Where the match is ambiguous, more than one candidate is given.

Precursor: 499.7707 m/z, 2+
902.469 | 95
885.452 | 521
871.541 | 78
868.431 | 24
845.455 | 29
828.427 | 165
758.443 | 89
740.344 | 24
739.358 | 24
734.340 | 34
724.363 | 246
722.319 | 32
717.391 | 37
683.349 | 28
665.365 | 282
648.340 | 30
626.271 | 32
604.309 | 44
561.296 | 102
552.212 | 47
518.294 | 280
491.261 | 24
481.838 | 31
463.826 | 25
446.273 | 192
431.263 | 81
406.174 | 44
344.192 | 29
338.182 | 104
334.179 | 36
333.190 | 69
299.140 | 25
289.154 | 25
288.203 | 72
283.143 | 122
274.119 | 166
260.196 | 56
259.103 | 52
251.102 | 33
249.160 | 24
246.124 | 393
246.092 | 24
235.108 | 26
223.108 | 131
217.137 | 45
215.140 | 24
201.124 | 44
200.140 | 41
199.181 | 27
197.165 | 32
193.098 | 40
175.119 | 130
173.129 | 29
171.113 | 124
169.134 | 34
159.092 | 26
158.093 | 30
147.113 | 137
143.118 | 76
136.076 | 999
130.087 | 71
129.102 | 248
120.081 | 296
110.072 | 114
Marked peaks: 147.113 -> y1; 260.196 -> y2; 431.263 -> y4; 518.294 -> y5; 665.365 -> y6; 333.190 -> y6^2; 828.427 -> y7; 885.452 -> y8; 171.113 -> b2; 334.179 -> b3; 129.102 -> y1-H2O; 130.087 -> y1-NH3; 648.340 -> y6-NH3; 868.431 -> y8-NH3; 722.319 -> b7-NH3; 143.118 -> a2; 491.261 -> precursor-NH3^2; 235.108 -> int. FS; 259.103 -> int. SGN; 406.174 -> int. FSGN; 120.081 -> F immonium; 136.076 -> Y immonium
Sequences that fit: {"IGYFSGNIK": "confident, 99%"}
PTMs: none; Elemental formula: C47H71N11O13; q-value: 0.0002

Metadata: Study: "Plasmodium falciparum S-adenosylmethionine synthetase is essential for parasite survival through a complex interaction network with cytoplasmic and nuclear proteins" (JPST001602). Sample conditions: organism: Plasmodium falciparum; strain: NF54; extract: streptavidin pull-down of biotinylated proteins; method: nanoLC-MS/MS Orbitrap Exploris 480 DDA positive mode. Cleavage enzyme: trypsin. How were the ions fragmented? By HCD.